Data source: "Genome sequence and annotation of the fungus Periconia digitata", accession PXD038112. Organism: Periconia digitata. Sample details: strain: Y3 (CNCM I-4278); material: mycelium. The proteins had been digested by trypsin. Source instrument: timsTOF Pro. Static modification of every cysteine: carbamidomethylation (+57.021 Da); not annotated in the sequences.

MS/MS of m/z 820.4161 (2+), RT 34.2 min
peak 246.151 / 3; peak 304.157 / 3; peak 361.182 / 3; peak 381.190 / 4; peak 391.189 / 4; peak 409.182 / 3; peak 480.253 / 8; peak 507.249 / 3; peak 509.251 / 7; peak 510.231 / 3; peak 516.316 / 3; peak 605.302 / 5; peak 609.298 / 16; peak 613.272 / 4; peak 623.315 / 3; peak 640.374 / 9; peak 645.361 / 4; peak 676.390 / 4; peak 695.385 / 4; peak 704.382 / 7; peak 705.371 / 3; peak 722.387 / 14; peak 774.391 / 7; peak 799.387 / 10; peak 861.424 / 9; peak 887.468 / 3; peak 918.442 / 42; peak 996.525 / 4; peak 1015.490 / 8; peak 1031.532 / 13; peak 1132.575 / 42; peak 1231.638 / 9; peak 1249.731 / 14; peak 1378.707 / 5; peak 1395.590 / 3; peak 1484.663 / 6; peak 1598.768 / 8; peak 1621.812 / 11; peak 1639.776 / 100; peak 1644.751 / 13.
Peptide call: GFGFVTLGSEELQQK
Estimated confidence: almost certain, 99%
Elemental formula: C74H114N18O24; Calculated monoisotopic mass: 1638.8253 Da; Mass error: -4.7 ppm; Share of listed intensity explained: 42%; Cleavages seen: 9 of 14; Protein: RRM domain-containing protein (PDIGIT_LOCUS10049, A0A9W4UMH0); Position in protein: 290-304; Observed mass: 1638.818 Da
Annotated peaks:
peak 246.151 / 3 n/a; peak 304.157 / 3 n/a; peak 361.182 / 3 n/a; peak 381.190 / 4 a4; peak 391.189 / 4 n/a; peak 409.182 / 3 b4; peak 480.253 / 8 n/a; peak 507.249 / 3 n/a; peak 509.251 / 7 n/a; peak 510.231 / 3 n/a; peak 516.316 / 3 y4; peak 605.302 / 5 n/a; peak 609.298 / 16 b6; peak 613.272 / 4 n/a; peak 623.315 / 3 n/a; peak 640.374 / 9 n/a; peak 645.361 / 4 y5; peak 676.390 / 4 n/a; peak 695.385 / 4 n/a; peak 704.382 / 7 b7-H2O; peak 705.371 / 3 n/a; peak 722.387 / 14 b7; peak 774.391 / 7 y6; peak 799.387 / 10 n/a; peak 861.424 / 9 y7; peak 887.468 / 3 n/a; peak 918.442 / 42 y8; peak 996.525 / 4 n/a; peak 1015.490 / 8 n/a; peak 1031.532 / 13 y9; peak 1132.575 / 42 y10; peak 1231.638 / 9 y11; peak 1249.731 / 14 n/a; peak 1378.707 / 5 y12; peak 1395.590 / 3 n/a; peak 1484.663 / 6 n/a; peak 1598.768 / 8 n/a; peak 1621.812 / 11 n/a; peak 1639.776 / 100 n/a; peak 1644.751 / 13 n/a.